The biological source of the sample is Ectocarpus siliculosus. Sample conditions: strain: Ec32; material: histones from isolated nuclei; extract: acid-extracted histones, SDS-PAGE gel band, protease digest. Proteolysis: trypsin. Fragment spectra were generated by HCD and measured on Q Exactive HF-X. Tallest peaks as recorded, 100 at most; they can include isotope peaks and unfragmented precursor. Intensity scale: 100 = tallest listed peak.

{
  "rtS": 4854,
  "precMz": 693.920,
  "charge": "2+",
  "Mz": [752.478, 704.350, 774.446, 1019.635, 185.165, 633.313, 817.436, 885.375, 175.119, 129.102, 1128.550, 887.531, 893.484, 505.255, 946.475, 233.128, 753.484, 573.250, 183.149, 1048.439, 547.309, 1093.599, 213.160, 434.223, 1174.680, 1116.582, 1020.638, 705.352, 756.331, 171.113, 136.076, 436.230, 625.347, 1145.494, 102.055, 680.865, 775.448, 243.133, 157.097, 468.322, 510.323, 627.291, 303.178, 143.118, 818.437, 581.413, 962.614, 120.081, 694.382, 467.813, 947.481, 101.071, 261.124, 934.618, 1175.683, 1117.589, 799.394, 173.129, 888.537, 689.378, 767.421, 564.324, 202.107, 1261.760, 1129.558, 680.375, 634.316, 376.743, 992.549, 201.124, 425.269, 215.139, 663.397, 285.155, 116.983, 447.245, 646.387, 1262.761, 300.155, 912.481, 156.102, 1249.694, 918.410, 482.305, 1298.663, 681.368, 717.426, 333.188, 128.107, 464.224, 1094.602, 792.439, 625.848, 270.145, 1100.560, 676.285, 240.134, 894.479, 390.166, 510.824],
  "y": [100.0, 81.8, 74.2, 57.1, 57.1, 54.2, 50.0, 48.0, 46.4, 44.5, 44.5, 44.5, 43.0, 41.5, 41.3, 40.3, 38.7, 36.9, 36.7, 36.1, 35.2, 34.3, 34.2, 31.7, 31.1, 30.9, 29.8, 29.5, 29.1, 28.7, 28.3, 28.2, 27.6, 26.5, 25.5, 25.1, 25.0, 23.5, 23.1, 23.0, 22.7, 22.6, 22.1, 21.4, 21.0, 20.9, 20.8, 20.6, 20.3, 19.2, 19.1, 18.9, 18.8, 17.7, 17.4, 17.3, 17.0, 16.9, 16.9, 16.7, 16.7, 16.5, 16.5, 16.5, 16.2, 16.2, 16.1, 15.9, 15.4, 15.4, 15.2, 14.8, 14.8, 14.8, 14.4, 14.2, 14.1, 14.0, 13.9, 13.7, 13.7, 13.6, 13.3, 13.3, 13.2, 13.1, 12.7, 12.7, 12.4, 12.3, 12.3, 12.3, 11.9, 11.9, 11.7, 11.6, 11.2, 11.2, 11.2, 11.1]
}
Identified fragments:
y_1 +R 175.119
y_6 646.387
y_7 +A 717.426
y_8 +G 774.446
y_9 +L 887.531
y_12 +SSL 1174.680
b_2 +LV 213.160
a_2 185.165
y_8 isotope 775.448
y_9 isotope 888.537
y_12 isotope 1175.683
Possible identities: {"LVSSLLGAVIGTTR": 0.99}
Formula: C61H111N17O19
Monoisotopic mass: 1385.8242 Da
Share of listed intensity explained: 15%
Source protein: Lipoxygenase (LOX1, D7G112)
Species: Ectocarpus siliculosus
Neutral mass: 1385.825 Da
Probably mixed in: RLVVIGGGPIGLELAQAMQR/3 at m/z 693.40, with y_2 303.178, y_4 505.255, b_5 581.413, y_5 633.313, y_6 704.350, b_8 752.478, y_7 817.436, y_8 946.475, b_10 962.614, b_11 1019.635, y_10 1116.582, b_13 1261.760